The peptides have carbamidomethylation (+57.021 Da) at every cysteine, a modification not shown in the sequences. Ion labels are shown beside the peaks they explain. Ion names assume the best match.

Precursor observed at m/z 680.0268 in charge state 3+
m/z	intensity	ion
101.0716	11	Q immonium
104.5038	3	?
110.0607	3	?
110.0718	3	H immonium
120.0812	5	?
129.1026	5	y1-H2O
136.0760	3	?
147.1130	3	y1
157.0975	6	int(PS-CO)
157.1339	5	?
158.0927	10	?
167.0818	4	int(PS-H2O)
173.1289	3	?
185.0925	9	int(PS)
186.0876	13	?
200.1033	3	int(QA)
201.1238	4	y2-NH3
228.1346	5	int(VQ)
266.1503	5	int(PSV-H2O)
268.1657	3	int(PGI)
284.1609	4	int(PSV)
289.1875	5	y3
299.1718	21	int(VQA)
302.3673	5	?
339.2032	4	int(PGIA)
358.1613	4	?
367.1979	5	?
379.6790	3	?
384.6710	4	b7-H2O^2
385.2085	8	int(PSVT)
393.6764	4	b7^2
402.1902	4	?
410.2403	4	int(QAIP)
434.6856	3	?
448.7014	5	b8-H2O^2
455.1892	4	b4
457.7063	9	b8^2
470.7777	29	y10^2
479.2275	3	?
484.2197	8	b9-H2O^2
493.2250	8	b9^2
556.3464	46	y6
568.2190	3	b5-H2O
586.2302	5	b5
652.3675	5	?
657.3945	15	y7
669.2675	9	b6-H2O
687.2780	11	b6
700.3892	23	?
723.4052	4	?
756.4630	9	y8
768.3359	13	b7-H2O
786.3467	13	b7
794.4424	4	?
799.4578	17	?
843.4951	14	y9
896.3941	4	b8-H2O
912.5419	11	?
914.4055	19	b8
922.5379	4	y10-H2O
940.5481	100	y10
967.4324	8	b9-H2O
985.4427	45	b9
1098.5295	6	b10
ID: TDHTMTVQAIPSVTPGIAAK
Reliability: 99%
Molecular formula: C88H148N24O29S | Calculated mass: 2037.0565 Da | Precursor error: +1.0 ppm | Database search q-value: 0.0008 | Neutral mass: 2037.059 Da

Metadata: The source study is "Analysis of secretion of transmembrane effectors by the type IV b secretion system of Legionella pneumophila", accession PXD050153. This sample is of Legionella pneumophila origin. The protease used was trypsin. The instrument was Q Exactive, and the fragmentation method was HCD.